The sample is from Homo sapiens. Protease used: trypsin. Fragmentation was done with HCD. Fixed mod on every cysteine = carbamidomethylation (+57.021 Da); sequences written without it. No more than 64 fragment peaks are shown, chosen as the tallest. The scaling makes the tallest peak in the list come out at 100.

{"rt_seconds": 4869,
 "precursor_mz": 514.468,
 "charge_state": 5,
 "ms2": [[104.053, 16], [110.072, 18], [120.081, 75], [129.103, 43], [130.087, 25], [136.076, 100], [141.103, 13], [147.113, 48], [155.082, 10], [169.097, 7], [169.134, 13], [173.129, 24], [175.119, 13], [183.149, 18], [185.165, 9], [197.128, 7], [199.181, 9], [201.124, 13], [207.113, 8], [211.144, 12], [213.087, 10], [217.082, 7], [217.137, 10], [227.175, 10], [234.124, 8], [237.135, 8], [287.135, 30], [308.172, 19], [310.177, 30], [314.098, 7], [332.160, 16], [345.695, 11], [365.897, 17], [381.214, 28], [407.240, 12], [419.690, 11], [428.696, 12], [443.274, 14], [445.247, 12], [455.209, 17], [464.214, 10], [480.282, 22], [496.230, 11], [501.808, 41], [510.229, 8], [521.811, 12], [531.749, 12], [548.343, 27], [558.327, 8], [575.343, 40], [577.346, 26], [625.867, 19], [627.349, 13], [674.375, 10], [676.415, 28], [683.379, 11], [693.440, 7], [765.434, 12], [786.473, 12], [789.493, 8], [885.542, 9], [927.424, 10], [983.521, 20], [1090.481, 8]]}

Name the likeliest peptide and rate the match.
APDELHYTYLDTFGRPVIVAYK - very strong, 99%

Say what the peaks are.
[(110.072, "Imm-H"), (120.081, "Imm-F"), (129.103, "y1-18"), (130.087, "y1-17"), (136.076, "Imm-Y"), (141.103, "a2"), (147.113, "y1"), (169.097, "b2"), (169.134, "internal PV-28"), (197.128, "internal PV"), (213.087, "internal PD"), (217.082, "internal DT"), (310.177, "y2"), (332.160, "b6^2+"), (381.214, "y3"), (455.209, "b8-18^2+"), (464.214, "b8^2+"), (480.282, "y4"), (501.808, "y9^2+"), (575.343, "y10^2+"), (625.867, "y11^2+"), (674.375, "y12-18^2+"), (683.379, "y12^2+"), (789.493, "y7"), (927.424, "b8"), (1090.481, "b9")]